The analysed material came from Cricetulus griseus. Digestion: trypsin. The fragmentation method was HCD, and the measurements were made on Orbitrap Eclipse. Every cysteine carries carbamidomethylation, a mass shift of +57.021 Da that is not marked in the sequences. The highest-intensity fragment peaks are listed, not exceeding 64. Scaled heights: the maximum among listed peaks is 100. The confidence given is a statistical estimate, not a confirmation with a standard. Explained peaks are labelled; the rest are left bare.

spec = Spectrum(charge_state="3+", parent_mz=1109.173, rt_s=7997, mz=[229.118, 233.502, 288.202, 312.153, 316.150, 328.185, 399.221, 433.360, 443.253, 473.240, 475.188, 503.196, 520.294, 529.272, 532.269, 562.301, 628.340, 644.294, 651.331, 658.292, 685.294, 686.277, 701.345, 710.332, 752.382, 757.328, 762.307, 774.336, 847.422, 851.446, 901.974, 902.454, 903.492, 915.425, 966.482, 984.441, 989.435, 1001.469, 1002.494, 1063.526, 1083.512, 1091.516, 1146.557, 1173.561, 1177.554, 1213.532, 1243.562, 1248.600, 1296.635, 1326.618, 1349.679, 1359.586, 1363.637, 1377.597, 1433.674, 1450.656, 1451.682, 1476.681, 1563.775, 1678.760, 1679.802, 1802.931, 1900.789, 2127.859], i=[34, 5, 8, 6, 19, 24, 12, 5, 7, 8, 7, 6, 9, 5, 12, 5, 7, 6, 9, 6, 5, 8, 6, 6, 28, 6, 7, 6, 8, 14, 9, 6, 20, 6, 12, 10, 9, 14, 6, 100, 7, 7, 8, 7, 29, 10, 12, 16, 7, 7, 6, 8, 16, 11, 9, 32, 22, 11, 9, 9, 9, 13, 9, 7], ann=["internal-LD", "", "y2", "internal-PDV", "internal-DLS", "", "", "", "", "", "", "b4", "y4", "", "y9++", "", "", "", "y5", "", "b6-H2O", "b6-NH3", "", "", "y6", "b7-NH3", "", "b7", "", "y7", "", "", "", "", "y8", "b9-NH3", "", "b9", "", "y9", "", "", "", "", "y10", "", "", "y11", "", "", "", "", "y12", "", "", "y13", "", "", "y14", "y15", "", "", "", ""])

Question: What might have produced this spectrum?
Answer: SDNWSLANLSSTEELDLSDANPDVTMTMLR
Estimated confidence: near certain

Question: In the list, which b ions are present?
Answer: b4, b7 and b9.

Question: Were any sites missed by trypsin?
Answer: There are none.